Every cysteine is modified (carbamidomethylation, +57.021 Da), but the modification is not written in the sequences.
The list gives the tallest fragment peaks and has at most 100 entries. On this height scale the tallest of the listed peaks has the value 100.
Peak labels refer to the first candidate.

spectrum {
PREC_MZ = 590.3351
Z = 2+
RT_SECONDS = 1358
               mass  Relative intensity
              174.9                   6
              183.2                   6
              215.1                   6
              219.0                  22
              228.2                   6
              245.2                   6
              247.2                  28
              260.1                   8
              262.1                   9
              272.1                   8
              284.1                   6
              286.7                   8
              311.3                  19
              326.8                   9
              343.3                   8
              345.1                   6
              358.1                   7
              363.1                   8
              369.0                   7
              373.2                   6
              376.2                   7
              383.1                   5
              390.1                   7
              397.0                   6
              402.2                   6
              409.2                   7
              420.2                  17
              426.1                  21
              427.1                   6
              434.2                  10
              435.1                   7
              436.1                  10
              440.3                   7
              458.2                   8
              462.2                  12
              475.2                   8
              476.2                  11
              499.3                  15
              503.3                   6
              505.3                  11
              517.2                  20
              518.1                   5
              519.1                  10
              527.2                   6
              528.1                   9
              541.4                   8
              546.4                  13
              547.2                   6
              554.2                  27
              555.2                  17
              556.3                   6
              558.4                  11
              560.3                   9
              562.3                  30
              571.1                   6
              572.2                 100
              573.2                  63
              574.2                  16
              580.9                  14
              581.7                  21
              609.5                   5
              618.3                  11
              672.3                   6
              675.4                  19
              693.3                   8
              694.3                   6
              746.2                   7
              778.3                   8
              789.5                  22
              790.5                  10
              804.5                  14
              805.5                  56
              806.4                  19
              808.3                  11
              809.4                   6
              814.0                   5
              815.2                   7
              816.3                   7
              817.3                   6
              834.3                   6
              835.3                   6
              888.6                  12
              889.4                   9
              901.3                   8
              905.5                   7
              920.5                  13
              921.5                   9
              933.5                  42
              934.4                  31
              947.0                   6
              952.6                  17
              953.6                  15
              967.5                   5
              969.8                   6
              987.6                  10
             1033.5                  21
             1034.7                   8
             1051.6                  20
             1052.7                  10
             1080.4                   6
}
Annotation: y7 at 805.5 | b7 at 789.5 | parent-H2O++ at 581.7 | b9 at 1033.5 | y9 at 1051.6 | y7 13C at 806.4 | y8 at 952.6 | b8 at 920.5 | y4 at 462.2 | b7 13C at 790.5 | y9 13C at 1052.7 | b8 13C at 921.5 | b9 13C at 1034.7 | b3-NH3 at 358.1 | b2 at 228.2
Likeliest peptide: KVM(+15.99)PFVAMIK, 90%
Formula: C55H94N12O12S2
Precursor error: +0.1 ppm
Intensity explained: 20%
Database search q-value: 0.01
Source protein: Leucine--tRNA ligase, cytoplasmic (LARS1, Q9P2J5)
Residues: 988-997
Protein's organism: Homo sapiens
Measured neutral mass: 1178.656 Da
Residues whose order the peaks leave open: P4-V6

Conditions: organism=Homo sapiens. Conditions of this sample: strain: HEK293T; material: cells (anti-Flag affinity purification eluate); treatment: bait: Flag-tagged IARS1 construct; extract: anti-Flag immunoprecipitation, in-gel trypsin digest. Digestion protease: trypsin. Instrument = Orbitrap Fusion Lumos. Fragment m/z values are accurate only to about 0.5.